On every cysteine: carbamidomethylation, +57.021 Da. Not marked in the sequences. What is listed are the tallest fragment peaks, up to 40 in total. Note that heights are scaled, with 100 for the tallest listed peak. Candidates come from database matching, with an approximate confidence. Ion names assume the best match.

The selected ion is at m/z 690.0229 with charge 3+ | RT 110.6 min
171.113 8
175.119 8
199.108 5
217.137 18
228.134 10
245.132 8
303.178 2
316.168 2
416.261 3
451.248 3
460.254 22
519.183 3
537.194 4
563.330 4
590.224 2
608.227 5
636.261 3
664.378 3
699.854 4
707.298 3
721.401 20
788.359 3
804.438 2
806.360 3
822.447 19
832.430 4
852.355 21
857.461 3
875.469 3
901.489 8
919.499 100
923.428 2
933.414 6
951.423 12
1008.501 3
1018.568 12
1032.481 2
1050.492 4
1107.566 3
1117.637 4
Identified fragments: y(1) +R (175.119), y(2) +Q (303.178), y(3) +L (416.261), y(4) +F (563.330), y(5) +T (664.378), y(6) +G (721.401), y(7) +T (822.447), y(8) +P (919.499), y(8)++ (460.254), y(9) +V (1018.568), y(10) +V (1117.637), b(2) +ML (245.132), b(3) +A (316.168), b(9) (852.355), b(10) +V (951.423), b(11) +V (1050.492), y(7)-H2O (804.438), y(8)-H2O (901.489), y(8)-H2O++ (451.248), b(10)-H2O (933.414), b(11)-H2O (1032.481), a(2) (217.137), a(10) (923.428), int. PT-CO (171.113), int. PT (199.108)
Possible sequences:
1. MLAGGSGYDVVVPTGTFLQR	secure, 99%
Molecular formula: C92H146N24O28S
Theoretical neutral mass: 2067.0459 Da
Mass error: +0.5 ppm
Bond coverage: 13 of 19
Protein match: Putrescine-binding periplasmic protein (potF, Q5LMU3)

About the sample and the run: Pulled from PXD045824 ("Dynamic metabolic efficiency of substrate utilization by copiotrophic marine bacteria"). Organisms in this study: Alteromonas macleodii and Ruegeria pomeroyi DSS-3. The sample: strain: DSS-3; material: cells; medium: acetate. The peptides result from digestion with trypsin. Spectrometer: Orbitrap Fusion.